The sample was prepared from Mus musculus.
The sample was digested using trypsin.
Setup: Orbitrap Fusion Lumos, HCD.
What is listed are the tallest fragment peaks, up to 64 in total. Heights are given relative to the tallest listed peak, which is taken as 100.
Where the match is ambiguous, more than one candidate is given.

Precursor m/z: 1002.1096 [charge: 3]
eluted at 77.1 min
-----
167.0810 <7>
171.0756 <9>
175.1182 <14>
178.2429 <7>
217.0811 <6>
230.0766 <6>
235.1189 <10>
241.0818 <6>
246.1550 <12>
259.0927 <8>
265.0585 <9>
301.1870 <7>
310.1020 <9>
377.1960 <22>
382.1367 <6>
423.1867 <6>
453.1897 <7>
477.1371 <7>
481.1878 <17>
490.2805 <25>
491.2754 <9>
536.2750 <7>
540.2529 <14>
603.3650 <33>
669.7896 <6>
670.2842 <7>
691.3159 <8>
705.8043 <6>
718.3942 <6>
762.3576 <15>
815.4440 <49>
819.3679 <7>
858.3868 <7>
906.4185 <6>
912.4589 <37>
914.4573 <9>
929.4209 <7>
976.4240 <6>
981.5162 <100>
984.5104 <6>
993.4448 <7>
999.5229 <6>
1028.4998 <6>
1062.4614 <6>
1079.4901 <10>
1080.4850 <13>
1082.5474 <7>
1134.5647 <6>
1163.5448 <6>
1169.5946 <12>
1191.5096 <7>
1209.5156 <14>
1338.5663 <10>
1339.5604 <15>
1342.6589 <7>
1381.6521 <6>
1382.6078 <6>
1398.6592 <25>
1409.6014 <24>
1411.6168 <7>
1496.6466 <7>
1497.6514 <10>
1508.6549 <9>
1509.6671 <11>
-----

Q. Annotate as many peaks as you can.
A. y1 (175.1182); y2 (246.1550); y3 (377.1960); y4 (490.2805); y5 (603.3650); y6 (718.3942); y7 (815.4440); y9 (1079.4901); y9++ (540.2529); y12 (1382.6078); y14 (1496.6466); b4 (481.1878); b6 (691.3159); b7 (762.3576); b8 (819.3679); b9 (906.4185); b10 (993.4448); b11 (1080.4850); b12 (1209.5156); b13 (1338.5663); b13++ (669.7896); b14 (1409.6014); b15 (1508.6549); y9-H3PO4 (981.5162); y10-H3PO4 (1082.5474); y11-H3PO4 (1169.5946); y14-H3PO4 (1398.6592); b11-H2O (1062.4614); b12-H2O (1191.5096); a4 (453.1897); int. SE (217.0811); int. GGD (230.0766); int. PH (235.1189); int. EE-H2O (241.0818); int. EE (259.0927); int. PS(+79.97) (265.0585); int. PS(+79.97)PD (477.1371); b13 13C (1339.5604); y14 13C (1497.6514); b15 13C (1509.6671)

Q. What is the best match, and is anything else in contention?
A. DMPHPLAGSSSEEAVGGDSTPS(+79.97)PDLLMAR
Certainty: 0.99
Lower-ranked matches: n/a

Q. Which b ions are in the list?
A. b4, b6, b7, b8, b9, b10, b11, b12, b13, b14 and b15.

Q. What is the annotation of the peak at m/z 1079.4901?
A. m/z 1079.4901 represents y9, namely the last 9 residues (PSPDLLMAR), charge 1+.

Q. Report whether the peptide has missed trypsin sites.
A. Missed sites: 0.